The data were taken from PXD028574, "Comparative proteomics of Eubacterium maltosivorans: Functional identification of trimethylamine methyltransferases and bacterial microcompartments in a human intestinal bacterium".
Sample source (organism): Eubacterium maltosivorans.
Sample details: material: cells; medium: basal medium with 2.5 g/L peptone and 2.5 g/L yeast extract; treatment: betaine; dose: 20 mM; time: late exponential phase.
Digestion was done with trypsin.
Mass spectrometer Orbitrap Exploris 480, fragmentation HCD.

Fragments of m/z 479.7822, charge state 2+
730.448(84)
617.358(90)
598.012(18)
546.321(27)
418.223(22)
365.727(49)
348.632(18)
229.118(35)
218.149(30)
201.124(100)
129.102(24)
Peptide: DLLAKAEAK (99%)
Modifications: none
Formula: C42H75N11O14
Source protein: Phosphoglycerate kinase (pgk, A0A4V1GMC8)
Protein's organism: Eubacterium maltosivorans
Stretches of unproven order: D1-L2, A6-E7, A8-K9
Peak identities: y(2)+ (218.15), y(4)+ (418.22), y(5)+ (546.32), y(6)+ (617.36), y(7)+ (730.45), y(7)++ (365.73), b(2)+ (229.12), y(1)-H2O+ (129.10), a(2)+ (201.12)